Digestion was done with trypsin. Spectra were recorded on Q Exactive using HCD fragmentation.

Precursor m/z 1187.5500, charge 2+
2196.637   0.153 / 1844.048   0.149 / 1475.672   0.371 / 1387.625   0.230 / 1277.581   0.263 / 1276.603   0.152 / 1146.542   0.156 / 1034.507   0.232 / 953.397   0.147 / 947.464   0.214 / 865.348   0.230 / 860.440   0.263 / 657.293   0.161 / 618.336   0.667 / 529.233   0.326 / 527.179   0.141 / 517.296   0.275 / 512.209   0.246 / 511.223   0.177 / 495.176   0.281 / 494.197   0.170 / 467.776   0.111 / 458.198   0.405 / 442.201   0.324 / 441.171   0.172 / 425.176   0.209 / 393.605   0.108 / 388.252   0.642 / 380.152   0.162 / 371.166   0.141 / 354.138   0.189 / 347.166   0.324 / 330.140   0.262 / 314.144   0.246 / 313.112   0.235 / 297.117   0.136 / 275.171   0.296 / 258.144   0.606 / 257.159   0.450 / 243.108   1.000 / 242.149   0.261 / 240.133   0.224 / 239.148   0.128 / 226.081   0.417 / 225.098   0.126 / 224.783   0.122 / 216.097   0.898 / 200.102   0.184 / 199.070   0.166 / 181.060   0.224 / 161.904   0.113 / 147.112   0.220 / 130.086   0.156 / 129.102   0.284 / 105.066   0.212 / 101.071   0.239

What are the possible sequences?
- SQNQAQNQAQNQSSNQTEIQK [0.99]

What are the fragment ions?
101.071 (immonium Q); 129.102 (y1-H2O); 130.086 (y1-NH3); 147.112 (y1); 199.070 (b2-NH3); 200.102 (QA internal); 216.097 (b2); 242.149 (IQ internal); 243.108 (QN internal); 257.159 (y2-H2O); 258.144 (y2-NH3); 275.171 (y2); 313.112 (b3-NH3); 314.144 (NQA internal); 330.140 (b3); 371.166 (QNQ internal); 388.252 (y3); 441.171 (b4-NH3); 442.201 (QNQA internal); 458.198 (b4); 511.223 (b5-H2O); 512.209 (b5-NH3); 517.296 (y4); 529.233 (b5); 657.293 (b6); 860.440 (y7); 953.397 (b9-NH3); 1034.507 (y9); 1276.603 (y11)

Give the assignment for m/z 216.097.
The peak at m/z 216.097 belongs to b2, i.e. the first 2 residues (SQ), charge 1+.